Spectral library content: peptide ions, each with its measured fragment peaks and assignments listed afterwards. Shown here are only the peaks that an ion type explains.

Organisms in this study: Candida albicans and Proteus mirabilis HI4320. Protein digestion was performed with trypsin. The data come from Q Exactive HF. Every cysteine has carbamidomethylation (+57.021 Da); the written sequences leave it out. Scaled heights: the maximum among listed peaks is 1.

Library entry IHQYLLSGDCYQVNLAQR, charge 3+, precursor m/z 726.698
1. 133.043 ; intensité 0.238 imm C(cam)
2. 136.076 ; intensité 1.000 imm Y
3. 157.134 ; intensité 0.102 internal LA-28
4. 158.092 ; intensité 0.093 y1-17
5. 175.119 ; intensité 0.443 y1
6. 183.113 ; intensité 0.088 internal LS-18
7. 185.129 ; intensité 0.114 internal LA
8. 201.124 ; intensité 0.116 internal LS
9. 214.118 ; intensité 0.069 internal VN
10. 223.156 ; intensité 0.117 a2
11. 228.134 ; intensité 0.130 internal QV
12. 251.149 ; intensité 0.346 b2
13. 260.088 ; intensité 0.092 internal SGD
14. 266.123 ; intensité 0.089 internal HQ
15. 286.151 ; intensité 0.121 y2-17
16. 292.130 ; intensité 0.129 internal QY
17. 303.177 ; intensité 0.151 y2
18. 374.216 ; intensité 0.280 y3
19. 379.210 ; intensité 0.321 b3
20. 405.215 ; intensité 0.086 internal QYL
21. 487.297 ; intensité 0.188 y4
22. 514.271 ; intensité 0.069 b9^2+
23. 542.273 ; intensité 0.214 b4
24. 584.320 ; intensité 0.134 y5-17
25. 601.342 ; intensité 0.671 y5
26. 655.354 ; intensité 0.351 b5
27. 700.409 ; intensité 0.627 y6
28. 768.441 ; intensité 0.239 b6
29. 828.465 ; intensité 0.329 y7
30. 991.525 ; intensité 0.192 y8
Confidence in the match: 99%